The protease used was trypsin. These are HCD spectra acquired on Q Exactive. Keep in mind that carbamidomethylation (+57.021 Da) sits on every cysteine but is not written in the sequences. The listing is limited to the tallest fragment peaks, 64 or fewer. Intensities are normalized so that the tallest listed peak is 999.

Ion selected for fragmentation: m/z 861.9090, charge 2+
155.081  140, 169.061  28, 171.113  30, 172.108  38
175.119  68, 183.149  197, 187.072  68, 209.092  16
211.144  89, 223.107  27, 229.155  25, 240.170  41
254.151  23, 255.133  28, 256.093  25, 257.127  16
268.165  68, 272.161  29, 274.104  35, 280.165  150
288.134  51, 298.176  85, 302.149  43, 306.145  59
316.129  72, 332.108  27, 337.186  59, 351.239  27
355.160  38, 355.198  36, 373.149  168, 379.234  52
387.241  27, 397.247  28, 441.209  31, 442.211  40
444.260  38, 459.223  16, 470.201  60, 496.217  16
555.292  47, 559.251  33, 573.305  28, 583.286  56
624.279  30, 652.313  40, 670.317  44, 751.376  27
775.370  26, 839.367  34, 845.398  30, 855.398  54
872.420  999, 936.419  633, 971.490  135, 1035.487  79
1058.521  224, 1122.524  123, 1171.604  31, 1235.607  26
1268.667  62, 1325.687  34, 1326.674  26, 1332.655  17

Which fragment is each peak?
{"y1 +R": 175.119, "y4 +SSM[Oxidation]": 496.217, "y5 +Q": 624.279, "y7 +SQ": 839.367, "y8 +P": 936.419, "y9 +V": 1035.487, "y10 +S": 1122.524, "y11 +L": 1235.607, "y12 +P": 1332.655, "b2 +EG": 187.072, "b10": 971.490, "y7-CH4SO": 775.370, "y8-CH4SO": 872.420, "y10-CH4SO": 1058.521, "y11-CH4SO": 1171.604, "y12-CH4SO": 1268.667, "y13-CH4SO": 1325.687, "b2-H2O": 169.061, "b3-H2O": 316.129, "b4-H2O": 373.149, "b5-H2O": 470.201, "b6-H2O": 583.286, "b7-H2O": 670.317, "a3": 306.145, "internal GPL": 268.165, "internal PLS-H2O": 280.165, "internal PLS": 298.176, "internal FGP": 302.149, "internal GPLS": 355.198, "internal PLSV": 397.247, "internal PSQQ": 441.209}

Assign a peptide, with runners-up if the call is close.
EGFGPLSVPSQQSSM[Oxidation]R (99%)

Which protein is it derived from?
Rab11 family-interacting protein 5 (Rab11fip5, Q6ZQ33), residues 1054 to 1069.